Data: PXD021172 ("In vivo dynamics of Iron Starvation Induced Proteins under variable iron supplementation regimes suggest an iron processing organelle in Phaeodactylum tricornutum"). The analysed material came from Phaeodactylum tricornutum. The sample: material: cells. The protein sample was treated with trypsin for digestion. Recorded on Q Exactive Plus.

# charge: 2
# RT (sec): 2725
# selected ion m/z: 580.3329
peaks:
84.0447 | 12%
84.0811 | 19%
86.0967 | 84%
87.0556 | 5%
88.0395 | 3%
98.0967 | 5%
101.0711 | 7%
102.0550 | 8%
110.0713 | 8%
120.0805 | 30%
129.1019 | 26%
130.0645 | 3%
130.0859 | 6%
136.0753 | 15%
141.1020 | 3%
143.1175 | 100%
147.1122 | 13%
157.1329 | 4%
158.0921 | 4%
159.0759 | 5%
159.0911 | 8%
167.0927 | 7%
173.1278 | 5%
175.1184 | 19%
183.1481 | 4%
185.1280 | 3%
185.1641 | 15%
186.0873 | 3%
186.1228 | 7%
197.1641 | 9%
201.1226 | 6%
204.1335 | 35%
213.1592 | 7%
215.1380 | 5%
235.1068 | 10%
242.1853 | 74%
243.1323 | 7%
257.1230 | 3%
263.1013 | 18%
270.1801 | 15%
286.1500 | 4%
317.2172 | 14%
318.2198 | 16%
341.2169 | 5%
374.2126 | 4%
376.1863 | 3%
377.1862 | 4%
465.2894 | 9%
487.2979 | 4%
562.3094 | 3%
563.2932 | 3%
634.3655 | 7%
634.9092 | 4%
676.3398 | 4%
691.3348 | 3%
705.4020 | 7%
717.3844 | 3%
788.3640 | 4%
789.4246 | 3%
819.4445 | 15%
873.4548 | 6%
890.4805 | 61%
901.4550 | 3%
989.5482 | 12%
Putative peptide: [+57.0215]-LVANAFLAQR (fair, 80%)
Measured neutral mass: 1158.651 Da
Ions assigned:
143.1175 a1
86.0967 immonium L/I
242.1853 a2
890.4805 y8
120.0805 immonium F
175.1184 y1
819.4445 y7
270.1801 b2
989.5482 y9
84.0447 immonium Q-NH3
634.3655 y5
101.0711 immonium Q
705.4020 y6
873.4548 y8-NH3
341.2169 b3
87.0556 immonium N
374.2126 y3
157.1329 LA-CO internal
158.0921 y1-NH3
487.2979 y4
286.1500 y2-NH3
185.1280 LA internal
257.1230 ANA internal
186.0873 AN internal